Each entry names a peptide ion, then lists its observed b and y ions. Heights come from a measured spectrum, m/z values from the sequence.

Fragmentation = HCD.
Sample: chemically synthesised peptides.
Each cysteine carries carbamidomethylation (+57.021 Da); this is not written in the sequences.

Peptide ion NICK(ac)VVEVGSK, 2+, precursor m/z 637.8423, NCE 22
147.113 / 3 y1
228.134 / 34 b2
234.145 / 3 y2
291.166 / 20 y3
388.165 / 12 b3
390.235 / 12 y4
519.277 / 17 y5
524.279 / 100 y9^2
558.270 / 11 b4
580.821 / 19 y10^2
618.346 / 24 y6
657.339 / 13 b5
717.414 / 26 y7
756.407 / 8 b6
885.450 / 7 b7
887.520 / 22 y8
984.518 / 8 b8
1041.540 / 2 b9
1047.550 / 78 y9

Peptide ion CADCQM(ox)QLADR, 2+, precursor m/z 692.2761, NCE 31
175.119 / 48 y1
232.075 / 69 b2
290.146 / 44 y2
347.102 / 71 b3
361.183 / 100 y3
439.213 / 3 y7^2
474.267 / 55 y4
507.133 / 13 b4
519.229 / 14 y8^2
576.742 / 6 y9^2
602.326 / 50 y5
612.261 / 3 y10^2
635.191 / 10 b5
749.361 / 57 y6
782.227 / 8 b6
877.420 / 39 y7
910.285 / 7 b7
1023.369 / 4 b8
1037.450 / 43 y8
1152.477 / 87 y9
1209.433 / 1 b10
1223.514 / 10 y10

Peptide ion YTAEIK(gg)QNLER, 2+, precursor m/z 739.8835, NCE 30
175.119 / 26 y1
265.118 / 23 b2
304.162 / 13 y2
336.155 / 6 b3
417.246 / 12 y3
451.246 / 16 y6^2
465.198 / 28 b4
507.788 / 29 y7^2
531.289 / 29 y4
572.309 / 8 y8^2
578.282 / 7 b5
607.828 / 27 y9^2
658.352 / 11 y10^2
659.347 / 69 y5
820.420 / 8 b6
901.485 / 100 y6
1014.569 / 69 y7
1143.612 / 42 y8
1214.649 / 47 y9
1315.696 / 7 y10

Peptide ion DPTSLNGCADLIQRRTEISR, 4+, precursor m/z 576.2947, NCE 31
175.119 / 2 y1
213.087 / 9 b2
314.135 / 11 b3
401.167 / 2 b4
424.590 / 10 y10^3
539.955 / 3 y13^3
558.962 / 31 y14^3
596.976 / 63 y15^3
634.671 / 42 y16^3
636.381 / 9 y10^2
663.681 / 100 y17^3
681.009 / 3 b18^3
697.364 / 75 y18^3
729.413 / 2 y12^2
729.715 / 3 y19^3
894.960 / 4 y15^2

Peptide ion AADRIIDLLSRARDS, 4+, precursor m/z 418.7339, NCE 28
143.081 / 4 b2
402.720 / 4 y7^2
414.210 / 5 b4
459.262 / 26 y8^2
472.276 / 12 y12^3
510.618 / 67 y13^3
516.775 / 32 y9^2
527.294 / 8 b5
534.297 / 100 y14^3
573.317 / 6 y10^2
629.859 / 2 y11^2
755.405 / 1 b7

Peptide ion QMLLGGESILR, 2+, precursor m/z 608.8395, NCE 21
175.119 / 9 y1
260.106 / 24 b2
288.203 / 9 y2
373.190 / 23 b3
401.287 / 8 y3
422.748 / 15 y8^2
479.290 / 8 y9^2
486.274 / 9 b4
488.319 / 6 y4
617.362 / 5 y5
674.383 / 20 y6
731.405 / 100 y7
844.489 / 47 y8
957.573 / 32 y9

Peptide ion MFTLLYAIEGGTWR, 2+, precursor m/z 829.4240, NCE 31
175.119 / 4 y1
279.116 / 15 b2
361.198 / 3 y2
380.164 / 25 b3
462.246 / 2 y3
493.248 / 7 b4
519.267 / 6 y4
576.289 / 29 y5
606.332 / 5 b5
705.331 / 29 y6
769.395 / 2 b6
818.416 / 33 y7
840.432 / 2 b7
889.453 / 60 y8
1052.516 / 100 y9
1165.600 / 39 y10
1278.684 / 12 y11
1379.732 / 13 y12

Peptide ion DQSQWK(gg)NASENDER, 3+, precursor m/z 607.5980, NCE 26
175.119 / 9 y1
244.093 / 79 b2
304.162 / 34 y2
331.125 / 14 b3
375.157 / 7 y6^2
419.188 / 7 y3
459.183 / 14 b4
533.231 / 28 y4
580.260 / 11 b9^2
588.766 / 21 y9^2
645.263 / 8 b5
662.274 / 37 y5
681.805 / 51 y10^2
745.835 / 10 y11^2
749.306 / 100 y6
789.351 / 92 y12^2
820.343 / 38 y7
887.401 / 11 b6
934.386 / 62 y8
1176.524 / 11 y9

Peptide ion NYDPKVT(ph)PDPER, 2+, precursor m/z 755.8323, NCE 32
175.119 / 13 y1
278.114 / 21 b2
393.140 / 18 b3
401.214 / 100 y3
490.193 / 4 b4
559.766 / 58 y9^2
613.294 / 47 y5
617.279 / 8 y10^2
698.811 / 10 y11^2
717.357 / 7 b6
893.376 / 6 y7
1110.450 / 8 b9
1118.524 / 16 y9

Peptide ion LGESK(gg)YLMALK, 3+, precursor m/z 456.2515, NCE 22
147.113 / 14 y1
171.113 / 14 b2
231.641 / 6 y4^2
260.197 / 9 y2
288.183 / 9 y5^2
300.155 / 7 b3
315.166 / 9 b5^2
331.234 / 25 y3
369.715 / 7 y6^2
387.187 / 6 b4
396.698 / 8 b6^2
453.240 / 12 b7^2
462.274 / 100 y4
490.784 / 7 y7^2
518.760 / 2 b8^2
534.299 / 18 y8^2
554.279 / 2 b9^2
575.359 / 55 y5
598.821 / 19 y9^2
627.332 / 87 y10^2
629.325 / 11 b5
738.422 / 35 y6
792.389 / 32 b6
905.473 / 9 b7
980.560 / 1 y7
1067.592 / 1 y8
1107.550 / 4 b9